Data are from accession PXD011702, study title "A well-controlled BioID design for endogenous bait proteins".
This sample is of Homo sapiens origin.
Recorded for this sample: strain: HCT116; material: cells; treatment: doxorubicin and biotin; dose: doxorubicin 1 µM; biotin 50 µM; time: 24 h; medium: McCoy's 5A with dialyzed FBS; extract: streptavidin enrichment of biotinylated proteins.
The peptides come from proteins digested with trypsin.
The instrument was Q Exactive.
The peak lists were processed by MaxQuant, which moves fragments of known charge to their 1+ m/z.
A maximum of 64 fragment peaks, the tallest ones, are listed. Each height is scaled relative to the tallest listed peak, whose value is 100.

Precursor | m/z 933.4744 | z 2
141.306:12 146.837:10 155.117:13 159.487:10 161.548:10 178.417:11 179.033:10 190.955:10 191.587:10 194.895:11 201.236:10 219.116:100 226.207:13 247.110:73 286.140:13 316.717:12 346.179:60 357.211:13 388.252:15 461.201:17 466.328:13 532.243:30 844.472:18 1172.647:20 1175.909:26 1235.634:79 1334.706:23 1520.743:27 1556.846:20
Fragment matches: [(388.252, "y3 +QLK"), (844.472, "y7"), (1235.634, "y10 +MM[Oxidation]L"), (1334.706, "y11 +V"), (1520.743, "y13 +DA"), (247.110, "b2 +M[Oxidation]V"), (346.179, "b3 +V"), (461.201, "b4 +D"), (532.243, "b5 +A"), (219.116, "a2"), (286.140, "int(VDA)")]
Sequence: M[Oxidation]VVDAVMM[Oxidation]LDDLLQLK
Probability correct: 65%
Other possibilities: M[Oxidation]VVDAVM[Oxidation]MLDDLLQLK (prob. 25%)
Source protein: T-complex protein 1 subunit eta (CCT7, Q99832)
Species: Homo sapiens
Precursor neutral mass: 1864.934 Da